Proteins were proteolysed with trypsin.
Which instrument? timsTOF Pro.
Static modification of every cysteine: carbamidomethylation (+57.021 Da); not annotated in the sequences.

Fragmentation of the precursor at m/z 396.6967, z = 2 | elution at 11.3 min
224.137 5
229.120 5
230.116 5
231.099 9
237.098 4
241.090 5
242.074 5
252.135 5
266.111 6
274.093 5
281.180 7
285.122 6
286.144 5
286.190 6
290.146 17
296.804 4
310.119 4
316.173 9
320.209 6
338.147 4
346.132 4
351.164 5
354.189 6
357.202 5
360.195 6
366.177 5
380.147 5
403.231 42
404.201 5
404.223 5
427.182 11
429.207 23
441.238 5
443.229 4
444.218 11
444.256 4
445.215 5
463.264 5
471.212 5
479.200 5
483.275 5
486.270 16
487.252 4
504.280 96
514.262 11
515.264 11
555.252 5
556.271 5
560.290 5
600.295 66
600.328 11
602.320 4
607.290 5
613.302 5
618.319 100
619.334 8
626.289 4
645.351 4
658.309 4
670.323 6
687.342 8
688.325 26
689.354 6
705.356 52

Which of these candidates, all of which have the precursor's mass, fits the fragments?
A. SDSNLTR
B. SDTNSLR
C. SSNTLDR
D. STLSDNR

Option C, SSNTLDR. Looking at matched b and y ions, we get 1 for A, 1 for B, 5 for C and 1 for D.

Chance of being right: 99%
Peak identities:
y2+ 290.146
y3+ 403.231
y4+ 504.280
y5+ 618.319
y6+ 705.356
y4-H2O+ 486.270
y4-NH3+ 487.252
y6-H2O+ 687.342
y6-NH3+ 688.325
int(LD) 229.120